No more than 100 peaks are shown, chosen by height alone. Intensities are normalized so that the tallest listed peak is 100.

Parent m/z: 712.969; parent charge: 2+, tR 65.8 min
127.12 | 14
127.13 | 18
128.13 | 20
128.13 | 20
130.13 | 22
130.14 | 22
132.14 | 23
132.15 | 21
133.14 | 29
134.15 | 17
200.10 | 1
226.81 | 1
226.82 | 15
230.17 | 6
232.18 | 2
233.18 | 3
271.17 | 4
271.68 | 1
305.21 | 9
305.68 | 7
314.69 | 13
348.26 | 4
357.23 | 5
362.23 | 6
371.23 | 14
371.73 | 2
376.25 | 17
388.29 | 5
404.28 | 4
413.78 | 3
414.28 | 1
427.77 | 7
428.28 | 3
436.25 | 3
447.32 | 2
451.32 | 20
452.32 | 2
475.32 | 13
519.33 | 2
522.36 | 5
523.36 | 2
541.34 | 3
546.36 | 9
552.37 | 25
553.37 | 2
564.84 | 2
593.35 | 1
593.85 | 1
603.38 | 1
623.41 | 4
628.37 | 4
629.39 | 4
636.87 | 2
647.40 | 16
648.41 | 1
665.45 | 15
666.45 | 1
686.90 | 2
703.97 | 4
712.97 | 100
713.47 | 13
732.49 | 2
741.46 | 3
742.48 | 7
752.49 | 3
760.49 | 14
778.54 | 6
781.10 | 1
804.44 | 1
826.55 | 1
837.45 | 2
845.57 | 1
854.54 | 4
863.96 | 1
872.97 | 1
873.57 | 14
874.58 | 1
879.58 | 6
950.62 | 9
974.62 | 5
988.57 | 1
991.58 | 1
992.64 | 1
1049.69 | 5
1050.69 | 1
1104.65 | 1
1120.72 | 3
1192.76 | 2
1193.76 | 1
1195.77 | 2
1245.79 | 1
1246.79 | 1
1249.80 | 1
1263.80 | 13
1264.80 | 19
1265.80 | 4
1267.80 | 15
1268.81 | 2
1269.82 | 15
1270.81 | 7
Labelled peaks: 127.12 is reporter, 127.13 is reporter, 128.13 is reporter, 128.13 is reporter, 130.13 is reporter, 130.14 is reporter, 132.14 is reporter, 132.15 is reporter, 133.14 is reporter, 134.15 is reporter, 305.21 is whole tag, 348.26 is a1+, 376.25 is b1+, 447.32 is a2+, 451.32 is y1+, 452.32 is y1+ isotope, 475.32 is b2+, 546.36 is b3+, 552.37 is y2+, 553.37 is y2+ isotope, 629.39 is b4-H2O+, 647.40 is b4+, 648.41 is b4+ isotope, 665.45 is y3+, 666.45 is y3+ isotope, 703.97 is p-H2O++, 712.97 is p++, 713.47 is p++ isotope, 732.49 is a5+, 742.48 is b5-H2O+, 760.49 is b5+, 778.54 is y4+, 845.57 is a6+, 873.57 is b6+, 874.58 is b6+ isotope, 879.58 is y5+, 950.62 is y6+, 974.62 is b7+, 1049.69 is y7+, 1050.69 is y7+ isotope
Candidates: {"(+304.21)-AVATIITK(+304.21)": "confident"}
PTMs: a TMTpro tag on the N-terminus and a TMTpro tag on K8; Formula: C53[13C]14H119N11[15N]4O17; Monoisotopic mass: 1423.9259 Da; Intensity explained: 69%; Bond coverage: 7 of 7; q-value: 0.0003; From protein: diguanylate cyclase (Bd3125, Q6MIM9); Location: 382-389; Organism: Bdellovibrio bacteriovorus
Likely also present: (+304.21)-VHSLLVTGDGTSLTK(+304.21)/3 at m/z 712.75, with 541.34 is b2+, 628.37 is b3+, 741.46 is b4+, 752.49 is y4+, 854.54 is b5+

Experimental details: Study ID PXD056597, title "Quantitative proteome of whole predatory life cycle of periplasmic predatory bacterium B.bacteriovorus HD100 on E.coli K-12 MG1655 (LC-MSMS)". Organism of origin: Bdellovibrio bacteriovorus HD100. Conditions of this sample: strain: HD100 and K-12 MG1655; material: cell pellet; genotype: wild type; medium: Ca/HEPES buffer. The digestion used trypsin. The mass spectrometer was Orbitrap Fusion Lumos.